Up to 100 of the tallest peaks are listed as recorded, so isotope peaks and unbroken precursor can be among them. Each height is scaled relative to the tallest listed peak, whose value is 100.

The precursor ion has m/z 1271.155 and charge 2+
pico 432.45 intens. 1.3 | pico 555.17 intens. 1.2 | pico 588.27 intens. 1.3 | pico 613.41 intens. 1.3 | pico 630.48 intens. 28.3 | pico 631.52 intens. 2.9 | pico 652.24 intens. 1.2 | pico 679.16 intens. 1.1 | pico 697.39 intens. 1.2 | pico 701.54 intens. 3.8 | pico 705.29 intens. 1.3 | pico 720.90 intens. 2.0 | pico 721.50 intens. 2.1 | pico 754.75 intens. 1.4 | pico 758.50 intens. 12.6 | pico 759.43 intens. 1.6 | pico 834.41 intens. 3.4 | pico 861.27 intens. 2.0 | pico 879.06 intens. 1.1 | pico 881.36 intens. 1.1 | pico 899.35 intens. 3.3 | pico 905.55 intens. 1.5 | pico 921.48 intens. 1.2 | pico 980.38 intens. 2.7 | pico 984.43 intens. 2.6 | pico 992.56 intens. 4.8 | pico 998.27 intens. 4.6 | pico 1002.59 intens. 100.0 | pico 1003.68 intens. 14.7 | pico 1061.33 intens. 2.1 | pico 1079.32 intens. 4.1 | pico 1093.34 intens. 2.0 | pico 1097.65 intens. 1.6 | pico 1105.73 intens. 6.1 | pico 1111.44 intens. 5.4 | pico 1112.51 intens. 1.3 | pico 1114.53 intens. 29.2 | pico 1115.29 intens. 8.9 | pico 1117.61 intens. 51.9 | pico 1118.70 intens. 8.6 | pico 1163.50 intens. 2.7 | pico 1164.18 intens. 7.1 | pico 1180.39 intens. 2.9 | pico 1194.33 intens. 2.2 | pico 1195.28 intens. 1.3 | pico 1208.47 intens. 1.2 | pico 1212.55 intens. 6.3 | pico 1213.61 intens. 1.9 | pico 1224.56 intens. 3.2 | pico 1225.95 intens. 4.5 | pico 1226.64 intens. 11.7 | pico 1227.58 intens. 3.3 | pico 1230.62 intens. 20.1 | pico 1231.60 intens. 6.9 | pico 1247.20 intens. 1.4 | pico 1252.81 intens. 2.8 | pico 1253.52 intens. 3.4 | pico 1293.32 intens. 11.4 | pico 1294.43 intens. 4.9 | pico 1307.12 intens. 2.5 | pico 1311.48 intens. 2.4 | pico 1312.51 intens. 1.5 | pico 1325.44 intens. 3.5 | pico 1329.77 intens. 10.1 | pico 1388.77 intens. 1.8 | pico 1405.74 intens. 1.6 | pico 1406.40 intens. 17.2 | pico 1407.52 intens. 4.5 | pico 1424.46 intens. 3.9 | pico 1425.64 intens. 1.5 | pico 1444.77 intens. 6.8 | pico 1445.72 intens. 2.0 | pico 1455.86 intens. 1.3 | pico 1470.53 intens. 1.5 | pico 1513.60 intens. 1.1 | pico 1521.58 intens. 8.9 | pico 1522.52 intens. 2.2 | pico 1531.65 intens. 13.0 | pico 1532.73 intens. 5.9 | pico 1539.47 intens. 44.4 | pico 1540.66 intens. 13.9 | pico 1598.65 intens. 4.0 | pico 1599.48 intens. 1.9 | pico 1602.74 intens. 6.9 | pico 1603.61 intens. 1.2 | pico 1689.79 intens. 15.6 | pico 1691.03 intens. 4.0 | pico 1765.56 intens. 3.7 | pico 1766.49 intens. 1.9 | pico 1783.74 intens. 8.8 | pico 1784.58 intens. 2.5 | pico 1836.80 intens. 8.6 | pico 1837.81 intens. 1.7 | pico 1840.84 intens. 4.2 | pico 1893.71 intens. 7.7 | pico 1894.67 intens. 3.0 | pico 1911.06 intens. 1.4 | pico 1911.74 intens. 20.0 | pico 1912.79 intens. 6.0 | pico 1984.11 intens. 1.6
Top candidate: LTVPFFFSASDVLDPFGAPTSLGR
Confidence in the match: 99%
Modifications: none
Elemental formula: C120H177N27O34
Intensity explained: 71%
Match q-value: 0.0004
Taxon: Oryza sativa
Order taken from the database: L1-T2, P4-F6, P15-F16, P19-R24
Annotation: y10 at 1002.59 | y11 at 1117.61 | b14 at 1539.47 | y21^2+ at 1114.53 | y6 at 630.48 | y12 at 1230.62 | b18 at 1911.74 | y17 at 1689.79 | y10 iso1 at 1003.68 | b14 iso1 at 1540.66 | y15 at 1531.65 | y8 at 758.50 | y13 at 1329.77 | b14-18 at 1521.58 | b16 at 1783.74 | y11 iso1 at 1118.70 | y18 at 1836.80 | y22^2+ at 1164.18 | y12 iso1 at 1231.60 | y16 at 1602.74 | y14 at 1444.77 | b18 iso1 at 1912.79 | y15 iso1 at 1532.73 | b17 at 1840.84 | b10-18 at 1079.32 | y7 at 701.54 | b7-18 at 834.41 | y6 iso1 at 631.52 | y10-18 at 984.43 | b16 iso1 at 1784.58 | b14-18 iso1 at 1522.52 | b11-18 at 1194.33 | y14 iso1 at 1445.72 | y18 iso1 at 1837.81 | y8 iso1 at 759.43 | b11-18 iso1 at 1195.28 | y16 iso1 at 1603.61

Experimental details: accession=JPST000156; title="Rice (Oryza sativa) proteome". The sample under study is from Oryza sativa. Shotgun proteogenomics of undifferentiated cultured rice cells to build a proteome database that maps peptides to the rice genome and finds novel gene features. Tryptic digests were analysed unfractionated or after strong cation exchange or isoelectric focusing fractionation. Sample conditions: material: undifferentiated cultured cells; extract: tryptic digest. Proteolysis was carried out with trypsin. MS/MS acquired on LTQ Orbitrap. Fragment m/z values are accurate only to about 0.5.